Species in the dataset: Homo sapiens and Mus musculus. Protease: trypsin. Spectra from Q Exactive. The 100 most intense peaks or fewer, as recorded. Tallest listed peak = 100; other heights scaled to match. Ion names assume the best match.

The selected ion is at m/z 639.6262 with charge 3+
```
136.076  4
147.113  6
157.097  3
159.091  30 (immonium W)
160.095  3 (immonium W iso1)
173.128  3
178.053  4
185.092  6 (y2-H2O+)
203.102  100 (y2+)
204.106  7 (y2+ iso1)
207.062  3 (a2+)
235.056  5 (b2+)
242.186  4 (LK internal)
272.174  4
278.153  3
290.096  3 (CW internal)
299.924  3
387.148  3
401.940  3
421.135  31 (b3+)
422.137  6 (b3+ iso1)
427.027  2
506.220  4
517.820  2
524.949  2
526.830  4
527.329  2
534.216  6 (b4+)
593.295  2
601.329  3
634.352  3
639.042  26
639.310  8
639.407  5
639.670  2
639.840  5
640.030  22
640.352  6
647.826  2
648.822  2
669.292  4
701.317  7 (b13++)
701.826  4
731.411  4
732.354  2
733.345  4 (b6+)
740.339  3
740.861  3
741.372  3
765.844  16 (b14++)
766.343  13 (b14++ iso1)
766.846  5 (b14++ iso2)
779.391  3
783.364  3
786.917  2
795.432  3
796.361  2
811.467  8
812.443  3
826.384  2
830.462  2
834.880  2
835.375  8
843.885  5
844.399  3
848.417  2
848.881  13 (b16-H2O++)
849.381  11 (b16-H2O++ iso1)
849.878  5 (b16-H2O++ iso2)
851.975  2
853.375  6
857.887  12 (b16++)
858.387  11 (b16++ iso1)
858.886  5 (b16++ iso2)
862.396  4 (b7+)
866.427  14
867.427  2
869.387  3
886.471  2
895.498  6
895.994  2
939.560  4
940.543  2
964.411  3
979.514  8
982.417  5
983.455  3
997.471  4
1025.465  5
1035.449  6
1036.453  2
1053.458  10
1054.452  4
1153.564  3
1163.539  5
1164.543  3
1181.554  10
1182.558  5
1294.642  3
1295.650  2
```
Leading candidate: MCWLKAEGPGRGDEPSPS
Match confidence: confident
Molecular formula: C81H125N23O27S2
Calculated monoisotopic mass: 1915.8557 Da
Explained intensity: 48%
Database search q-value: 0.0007
Precursor neutral mass: 1915.857 Da
Order not fixed by the main ion series: M1-C2, K5-A6, G8-D13, P15-S16, P17-S18